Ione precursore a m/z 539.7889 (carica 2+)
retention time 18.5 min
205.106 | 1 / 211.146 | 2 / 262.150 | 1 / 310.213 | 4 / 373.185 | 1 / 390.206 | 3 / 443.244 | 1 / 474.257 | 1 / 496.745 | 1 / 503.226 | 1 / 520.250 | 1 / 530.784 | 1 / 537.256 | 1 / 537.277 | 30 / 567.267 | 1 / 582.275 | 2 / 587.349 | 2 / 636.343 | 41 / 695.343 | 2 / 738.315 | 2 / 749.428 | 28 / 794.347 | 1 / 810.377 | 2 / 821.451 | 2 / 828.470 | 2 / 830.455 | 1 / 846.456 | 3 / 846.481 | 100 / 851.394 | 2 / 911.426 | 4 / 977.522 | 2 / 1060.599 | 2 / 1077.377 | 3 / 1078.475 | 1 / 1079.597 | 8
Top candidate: TMPLVFQSR, 99%
Chemical formula: C48H79N13O13S; Protein match: Phosphoenolpyruvate carboxykinase [GTP] (pckG, B2URF0); Protein's organism: Akkermansia muciniphila; Termini: one end was not made by the enzyme
Peak assignments:
262.15 → y2
390.21 → y3
537.28 → y4
636.34 → y5
749.43 → y6
846.48 → y7
977.52 → y8
373.19 → y3-NH3
520.25 → y4-NH3
828.47 → y7-H2O
530.78 → prec-H2O^2
211.15 → int. PL
310.21 → int. PLV

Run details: The sample was prepared from Akkermansia muciniphila ATCC BAA-835. Sample details: strain: ATCC BAA-835; treatment: monoculture; medium: BHI base medium; material: cell pellet; time: 24 h. Digest: trypsin. Acquisition was done on timsTOF Pro.